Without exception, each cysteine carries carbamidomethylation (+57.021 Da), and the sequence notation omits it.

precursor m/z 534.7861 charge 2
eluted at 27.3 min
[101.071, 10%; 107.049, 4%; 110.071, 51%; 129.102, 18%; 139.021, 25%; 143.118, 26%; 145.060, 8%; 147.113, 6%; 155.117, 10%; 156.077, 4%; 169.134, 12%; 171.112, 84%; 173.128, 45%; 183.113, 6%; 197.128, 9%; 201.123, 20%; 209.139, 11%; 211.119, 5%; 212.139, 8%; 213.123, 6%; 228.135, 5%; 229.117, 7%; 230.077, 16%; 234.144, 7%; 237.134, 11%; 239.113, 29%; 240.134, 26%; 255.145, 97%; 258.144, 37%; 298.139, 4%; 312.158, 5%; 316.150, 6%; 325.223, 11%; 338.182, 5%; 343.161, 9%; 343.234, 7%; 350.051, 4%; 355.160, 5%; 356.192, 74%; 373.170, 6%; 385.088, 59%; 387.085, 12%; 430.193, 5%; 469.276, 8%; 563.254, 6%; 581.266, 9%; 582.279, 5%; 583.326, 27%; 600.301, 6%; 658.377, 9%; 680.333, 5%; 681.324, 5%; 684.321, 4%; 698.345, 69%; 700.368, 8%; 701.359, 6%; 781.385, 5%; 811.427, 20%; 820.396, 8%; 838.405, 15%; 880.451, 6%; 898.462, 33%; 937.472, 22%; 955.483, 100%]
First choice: IGSLDNITHV (0.99)
Mods: none
Calculated mass: 1067.5611 Da
Source protein: Microtubule-associated protein tau (MAPT, P10636)
Residues the ladder does not order: D5-N6, H9-V10
Fragment matches: 110.071 immonium H, 143.118 a2, 145.060 internal GS, 171.112 b2, 173.128 internal SL-CO, 183.113 internal SL-H2O, 201.123 internal SL, 211.119 internal TH-CO, 228.135 internal NI, 229.117 internal LD, 230.077 internal DN, 237.134 y2-H2O, 239.113 internal TH, 240.134 b3-H2O, 255.145 y2, 258.144 b3, 298.139 internal SLD-H2O, 316.150 internal SLD, 338.182 y3-H2O, 343.161 internal LDN, 356.192 y3, 373.170 internal GSLD, 430.193 internal SLDN, 469.276 y4, 600.301 b6, 680.333 y6-H2O, 681.324 y6-NH3, 698.345 y6, 811.427 y7, 880.451 y8-H2O, 898.462 y8, 937.472 y9-H2O, 955.483 y9

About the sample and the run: The sample derives from Homo sapiens. Recombinant tau reduced (DTT), alkylated (iodoacetamide), trypsin digested; nanoUPLC C18 2-40% B over 30 min; Q Exactive Orbitrap, resolution 35000, m/z 380-1500, top 20 HCD. Recorded for this sample: material: recombinant tau 0N4R protein; genotype: wild type tau; treatment: PKA then SAPK4 phosphorylation. Digestion of the proteins employed trypsin. Instrument | Q Exactive.